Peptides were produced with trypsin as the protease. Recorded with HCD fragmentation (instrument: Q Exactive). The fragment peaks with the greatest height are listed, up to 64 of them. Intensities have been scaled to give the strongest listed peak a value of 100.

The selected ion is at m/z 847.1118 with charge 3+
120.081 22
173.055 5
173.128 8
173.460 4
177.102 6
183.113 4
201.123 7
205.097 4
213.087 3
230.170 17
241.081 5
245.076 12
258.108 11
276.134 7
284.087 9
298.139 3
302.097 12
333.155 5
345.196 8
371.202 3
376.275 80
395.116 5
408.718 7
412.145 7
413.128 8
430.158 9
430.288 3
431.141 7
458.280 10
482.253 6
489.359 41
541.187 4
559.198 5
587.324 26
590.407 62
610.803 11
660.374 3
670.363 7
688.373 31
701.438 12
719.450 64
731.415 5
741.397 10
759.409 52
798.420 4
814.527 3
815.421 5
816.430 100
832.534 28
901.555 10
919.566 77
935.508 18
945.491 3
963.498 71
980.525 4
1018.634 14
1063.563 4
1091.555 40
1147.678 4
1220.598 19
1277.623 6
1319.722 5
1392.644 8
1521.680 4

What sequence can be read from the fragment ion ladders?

The precursor ion at m/z 847.1118 carries charge 3+, so its neutral mass is 2538.314 Da.

Take water plus a proton (19.018) as the start and read the y series from the C-terminus:
y1 376.275: +357.257 = K(+229.16)
y2 489.359: +113.084 = L/I
y3 590.407: +101.048 = T
y4 719.450: +129.043 = E
y5 832.534: +113.084 = L/I
y6 919.566: +87.032 = S
y7 1018.634: +99.068 = V
y8 1147.678: +129.044 = E
y10 1319.722: +172.044 = possibly D + G
Going from the last y ion to the whole peptide (MH+): 1219.60 = a stretch of undetermined residues

The b series is read from the N-terminus and starts from a proton (1.007):
b1 345.196: +344.189 = D with the terminal +229.16
b2 458.280: +113.084 = L/I
b3 587.324: +129.044 = E
b4 688.373: +101.049 = T
b5 759.409: +71.036 = A
b6 816.430: +57.021 = G
b7 963.498: +147.068 = F
b8 1091.555: +128.057 = Q
b9 1220.598: +129.043 = E
b10 1277.623: +57.025 = G
b11 1392.644: +115.021 = D
b12 1521.680: +129.036 = E

The assignment is (tmt)-DIETAGFQEGDEVSLETLK(tmt), and calculation gives its mass as 2538.311 Da. The masses do not tell L from I, so that choice is not read from the ladders.

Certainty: firm, 99%
Peaks accounted for:
imm. F 120.081
int. GD 173.055
int. SL-CO 173.128
int. GF-CO 177.102
int. SL-H2O 183.113
int. SL 201.123
int. GF 205.097
whole tag 230.170
int. DE 245.076
int. QE 258.108
int. FQ 276.134
int. EGD-H2O 284.087
int. EGD 302.097
int. GFQ 333.155
b1 345.196
y1 376.275
int. QEGD 430.158
a2 430.288
int. EGDE 431.141
b2 458.280
y2 489.359
b3 587.324
y3 590.407
a4 660.374
b4-H2O 670.363
b4 688.373
y4-H2O 701.438
y4 719.450
a5 731.415
b5-H2O 741.397
b5 759.409
b6-H2O 798.420
y5-H2O 814.527
b6 816.430
y5 832.534
y6-H2O 901.555
y6 919.566
a7 935.508
b7-H2O 945.491
b7 963.498
y7 1018.634
a8 1063.563
b8 1091.555
y8 1147.678
b9 1220.598
b10 1277.623
y10 1319.722
b11 1392.644
b12 1521.680